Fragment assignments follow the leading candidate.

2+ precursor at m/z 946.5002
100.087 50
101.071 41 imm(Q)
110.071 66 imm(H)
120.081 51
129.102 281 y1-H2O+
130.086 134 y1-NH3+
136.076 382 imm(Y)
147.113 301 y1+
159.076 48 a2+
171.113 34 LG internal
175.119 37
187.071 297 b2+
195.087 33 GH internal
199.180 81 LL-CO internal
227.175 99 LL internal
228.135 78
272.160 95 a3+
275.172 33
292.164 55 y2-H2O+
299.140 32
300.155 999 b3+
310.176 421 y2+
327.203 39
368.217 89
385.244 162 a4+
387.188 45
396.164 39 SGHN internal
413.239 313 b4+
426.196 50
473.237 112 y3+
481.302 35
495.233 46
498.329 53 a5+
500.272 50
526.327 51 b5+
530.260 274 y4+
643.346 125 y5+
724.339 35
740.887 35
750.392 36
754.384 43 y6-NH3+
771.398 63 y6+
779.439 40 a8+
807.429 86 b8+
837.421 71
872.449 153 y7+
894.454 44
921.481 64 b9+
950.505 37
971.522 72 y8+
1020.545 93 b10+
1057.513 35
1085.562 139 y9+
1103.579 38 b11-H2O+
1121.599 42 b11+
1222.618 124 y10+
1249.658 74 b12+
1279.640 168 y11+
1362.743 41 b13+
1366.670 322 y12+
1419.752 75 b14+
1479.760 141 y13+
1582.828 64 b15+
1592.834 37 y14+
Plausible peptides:
* GELLLSGHNVTQLGYYK 0.99
Mods: none
Formula: C86H134N22O26
Monoisotopic mass: 1890.9840 Da
Error: +1.0 ppm
Matched intensity: 87%
Bond coverage: 15 of 16
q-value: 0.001
Neutral mass: 1890.986 Da
Order taken from the database: G1-E2

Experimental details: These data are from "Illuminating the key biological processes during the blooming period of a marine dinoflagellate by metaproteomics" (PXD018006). Species of origin: Prorocentrum donghaiense. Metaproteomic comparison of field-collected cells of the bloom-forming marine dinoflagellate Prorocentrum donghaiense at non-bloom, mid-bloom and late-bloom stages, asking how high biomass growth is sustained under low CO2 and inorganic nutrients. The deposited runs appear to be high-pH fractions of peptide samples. The sample: material: cells (field phytoplankton); setting: coastal sea, dinoflagellate bloom area; extract: tryptic peptides, high-pH reversed-phase fraction. Digested with trypsin. Instrument used: Q Exactive HF. Fragmentation used: HCD.